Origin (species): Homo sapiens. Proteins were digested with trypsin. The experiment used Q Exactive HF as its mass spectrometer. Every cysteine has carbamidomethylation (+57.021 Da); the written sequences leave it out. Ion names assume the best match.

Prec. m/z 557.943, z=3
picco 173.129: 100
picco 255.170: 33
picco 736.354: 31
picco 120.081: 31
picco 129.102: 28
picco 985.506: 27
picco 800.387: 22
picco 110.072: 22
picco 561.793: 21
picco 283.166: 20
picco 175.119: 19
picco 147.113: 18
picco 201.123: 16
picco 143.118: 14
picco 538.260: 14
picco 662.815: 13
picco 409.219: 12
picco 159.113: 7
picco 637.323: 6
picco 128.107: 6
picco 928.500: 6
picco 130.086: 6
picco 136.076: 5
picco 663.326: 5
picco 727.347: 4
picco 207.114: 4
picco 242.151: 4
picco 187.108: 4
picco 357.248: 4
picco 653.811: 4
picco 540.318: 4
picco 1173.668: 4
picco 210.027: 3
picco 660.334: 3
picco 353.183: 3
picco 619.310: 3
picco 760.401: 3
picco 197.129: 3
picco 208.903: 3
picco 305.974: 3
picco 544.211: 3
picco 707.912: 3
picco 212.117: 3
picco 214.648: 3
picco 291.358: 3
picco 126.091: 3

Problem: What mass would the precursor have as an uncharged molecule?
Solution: The value is 1670.807 Da, the product of (m/z − 1.00728) and 3.

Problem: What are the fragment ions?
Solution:
  175.119 y1 +R
  409.219 y3 +SF
  538.260 y4 +E
  637.323 y5 +V
  800.387 y6 +Y
  928.500 y7 +K
  985.506 y8 +G
  561.793 y9(2+) +H
  619.310 y10(2+) +D
  662.815 y11(2+) +S
  736.354 y12(2+) +F
  201.123 b2 +SL
  653.811 y11-18(2+)
  727.347 y12-18(2+)
  173.129 a2
  110.072 Imm-H
  120.081 Imm-F
  136.076 Imm-Y

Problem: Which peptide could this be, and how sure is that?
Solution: SLFSDHGKYVESFR (99%)

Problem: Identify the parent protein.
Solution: Histamine N-methyltransferase (HNMT, P50135), residues 7 to 20.

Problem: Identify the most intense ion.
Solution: The signal at m/z 173.129 corresponds to a2, namely the first 2 residues (SL), charge 1+, minus CO.

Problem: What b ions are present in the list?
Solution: b2.

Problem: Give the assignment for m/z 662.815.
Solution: The peak at m/z 662.815 is y11(2+): the last 11 residues (SDHGKYVESFR), charge 2+.